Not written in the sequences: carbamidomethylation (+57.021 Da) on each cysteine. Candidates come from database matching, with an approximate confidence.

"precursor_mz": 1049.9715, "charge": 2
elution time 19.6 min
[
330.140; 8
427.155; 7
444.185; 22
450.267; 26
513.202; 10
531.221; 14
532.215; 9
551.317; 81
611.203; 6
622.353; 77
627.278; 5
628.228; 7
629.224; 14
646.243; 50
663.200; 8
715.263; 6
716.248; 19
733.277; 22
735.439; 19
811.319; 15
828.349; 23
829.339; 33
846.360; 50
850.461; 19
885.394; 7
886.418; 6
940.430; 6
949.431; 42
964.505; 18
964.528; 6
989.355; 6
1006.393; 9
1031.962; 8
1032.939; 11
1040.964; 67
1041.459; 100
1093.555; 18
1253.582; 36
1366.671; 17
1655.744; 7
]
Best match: SNQNSDSLCENDLATGFVK
Conf.: 0.99
PTMs: only the fixed ones
Chemical formula: C85H135N25O35S
Error: +0.5 ppm
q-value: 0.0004
Protein: Uncharacterized protein (DAPK24_002960, A0AAV5QZ62)
Protein positions: 217-235
Taxon: Pichia kluyveri
Residues whose order the peaks leave open: S1-N2, G16-K19
Marked peaks:
y(4) 450.267
y(5) 551.317
y(6) 622.353
y(7) 735.439
y(8) 850.461
y(9) 964.505
y(10) 1093.555
y(11) 1253.582
y(12) 1366.671
y(15) 1655.744
y(16)(2+) 885.394
y(17)(2+) 949.431
b(3) 330.140
b(4) 444.185
b(5) 531.221
b(6) 646.243
b(7) 733.277
b(8) 846.360
b(9) 1006.393
y(17)-H2O(2+) 940.430
b(4)-NH3 427.155
b(5)-H2O 513.202
b(6)-H2O 628.228
b(6)-NH3 629.224
b(7)-H2O 715.263
b(7)-NH3 716.248
b(8)-H2O 828.349
b(8)-NH3 829.339
b(9)-NH3 989.355
prec-H2O(2+) 1040.964
prec-NH3(2+) 1041.459

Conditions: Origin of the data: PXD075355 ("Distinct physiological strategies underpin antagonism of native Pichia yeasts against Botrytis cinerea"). Organisms in this study: Pichia kudriavzevii and Pichia kluyveri. Peptides were produced with trypsin as the protease. The data come from timsTOF Pro.